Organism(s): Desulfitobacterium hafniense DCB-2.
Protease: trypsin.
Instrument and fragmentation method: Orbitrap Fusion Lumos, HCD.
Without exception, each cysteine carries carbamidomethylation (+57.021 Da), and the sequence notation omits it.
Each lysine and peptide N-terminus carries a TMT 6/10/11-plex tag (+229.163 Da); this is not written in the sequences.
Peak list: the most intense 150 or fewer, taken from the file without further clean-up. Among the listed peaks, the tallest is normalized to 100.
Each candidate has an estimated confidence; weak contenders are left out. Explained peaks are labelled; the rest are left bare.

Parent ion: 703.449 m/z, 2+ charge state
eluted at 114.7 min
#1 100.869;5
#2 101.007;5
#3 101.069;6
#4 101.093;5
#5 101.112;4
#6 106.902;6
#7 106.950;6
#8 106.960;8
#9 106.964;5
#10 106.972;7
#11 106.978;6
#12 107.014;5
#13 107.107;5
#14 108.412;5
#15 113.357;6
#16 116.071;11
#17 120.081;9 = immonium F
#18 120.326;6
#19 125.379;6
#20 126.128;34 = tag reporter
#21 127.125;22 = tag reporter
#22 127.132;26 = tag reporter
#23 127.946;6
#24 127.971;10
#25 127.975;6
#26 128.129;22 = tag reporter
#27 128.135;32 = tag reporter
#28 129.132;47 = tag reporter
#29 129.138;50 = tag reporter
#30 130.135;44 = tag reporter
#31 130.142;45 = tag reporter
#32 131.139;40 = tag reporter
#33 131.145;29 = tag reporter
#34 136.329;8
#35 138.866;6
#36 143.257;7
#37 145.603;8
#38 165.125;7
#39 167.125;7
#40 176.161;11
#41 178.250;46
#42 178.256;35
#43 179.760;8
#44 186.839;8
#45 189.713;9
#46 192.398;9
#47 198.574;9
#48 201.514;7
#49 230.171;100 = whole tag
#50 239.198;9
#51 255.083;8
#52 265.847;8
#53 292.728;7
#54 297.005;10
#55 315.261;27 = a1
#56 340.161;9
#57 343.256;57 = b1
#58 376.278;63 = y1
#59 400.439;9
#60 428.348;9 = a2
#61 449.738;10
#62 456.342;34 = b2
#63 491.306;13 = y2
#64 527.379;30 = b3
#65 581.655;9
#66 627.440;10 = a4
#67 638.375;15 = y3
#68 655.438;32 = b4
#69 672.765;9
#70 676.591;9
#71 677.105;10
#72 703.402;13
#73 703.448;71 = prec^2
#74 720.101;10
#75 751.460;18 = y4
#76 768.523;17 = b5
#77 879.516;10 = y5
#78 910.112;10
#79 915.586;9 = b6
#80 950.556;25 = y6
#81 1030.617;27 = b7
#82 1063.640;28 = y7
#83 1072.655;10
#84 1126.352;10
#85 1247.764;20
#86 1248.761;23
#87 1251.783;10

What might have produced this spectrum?
  LIAQLFDK (prob. 99%)